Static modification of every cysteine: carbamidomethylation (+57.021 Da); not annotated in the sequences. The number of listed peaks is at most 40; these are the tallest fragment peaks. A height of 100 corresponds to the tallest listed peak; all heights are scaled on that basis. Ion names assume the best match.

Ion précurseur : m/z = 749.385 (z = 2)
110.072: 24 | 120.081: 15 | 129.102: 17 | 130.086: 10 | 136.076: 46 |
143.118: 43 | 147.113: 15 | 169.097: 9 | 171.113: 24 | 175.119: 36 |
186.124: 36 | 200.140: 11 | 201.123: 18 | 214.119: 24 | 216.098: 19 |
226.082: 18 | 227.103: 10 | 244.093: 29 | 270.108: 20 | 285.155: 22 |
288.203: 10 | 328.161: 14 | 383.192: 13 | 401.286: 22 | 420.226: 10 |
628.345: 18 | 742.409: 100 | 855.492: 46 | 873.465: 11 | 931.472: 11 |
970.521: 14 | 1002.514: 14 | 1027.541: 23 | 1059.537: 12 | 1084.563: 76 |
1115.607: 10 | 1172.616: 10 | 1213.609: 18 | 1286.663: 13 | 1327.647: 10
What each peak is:
- y1 +R, 175.12
- y2 +L, 288.20
- y3 +L, 401.29
- y6 +PED, 742.41
- y7 +L, 855.49
- y8 +D, 970.52
- y9 +G, 1027.54
- y10 +G, 1084.56
- y11 +E, 1213.61
- y12 +N, 1327.65
- b2 +GI, 171.11
- b3 +N, 285.16
- a2, 143.12
- int(NE-28), 216.10
- int(NE-18), 226.08
- int(PE), 227.10
- int(NE), 244.09
- int(GDLP), 383.19
Candidate sequences:
1. GINEGGDLPEDLLR (very likely, 90%)
PTMs: none
Bonds covered: 10 of 13
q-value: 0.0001
Protein match: Cytohesin-2 (Cyth2, P63034)

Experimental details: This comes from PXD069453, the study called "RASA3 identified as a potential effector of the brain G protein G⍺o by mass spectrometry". Sample organism: Mus musculus. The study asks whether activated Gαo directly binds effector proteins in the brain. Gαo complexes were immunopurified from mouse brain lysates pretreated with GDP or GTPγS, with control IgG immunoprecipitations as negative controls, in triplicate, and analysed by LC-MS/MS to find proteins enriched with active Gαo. Sample details: material: whole brain lysate immunoprecipitate; treatment: control IgG IP; extract: gel plug in-gel tryptic digest. Peptides were generated by digestion with trypsin. MS/MS acquired on Q Exactive Plus.